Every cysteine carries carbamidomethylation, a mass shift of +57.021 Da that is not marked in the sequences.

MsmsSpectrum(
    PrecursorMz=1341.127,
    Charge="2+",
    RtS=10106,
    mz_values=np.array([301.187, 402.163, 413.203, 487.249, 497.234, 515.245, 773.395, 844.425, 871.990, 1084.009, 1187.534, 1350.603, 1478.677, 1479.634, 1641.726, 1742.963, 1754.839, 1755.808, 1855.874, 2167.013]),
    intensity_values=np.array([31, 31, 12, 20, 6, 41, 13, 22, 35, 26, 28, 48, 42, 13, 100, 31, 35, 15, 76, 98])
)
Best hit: TGDQLPDVTLYQYNNDAGACAIGPK
Confidence: good
Could also be: none
PTMs: only the fixed ones
Matched intensity: 87%
Backbone bonds with an ion: 11 of 24
Species: Pseudomonas putida
Peak assignments: y3 at 301.187, b4 at 402.163, int. PDVT at 413.203, a5 at 487.249, b5-H2O at 497.234, b5 at 515.245, y8 at 773.395, y9 at 844.425, y20++ at 1084.009, y12 at 1187.534, y13 at 1350.603, y14 at 1478.677, y15 at 1641.726, y16 at 1754.839, y17 at 1855.874, y20 at 2167.013

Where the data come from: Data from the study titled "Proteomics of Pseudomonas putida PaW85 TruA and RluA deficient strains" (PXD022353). The sample was taken from Pseudomonas putida KT2440. Sample details: strain: PaW85 (KT2440 isogenic); material: whole cells; genotype: rluA deletion; medium: M9 glucose + casamino acids; time: mid-log phase. The digest was prepared with trypsin. Spectrometer: LTQ Orbitrap XL.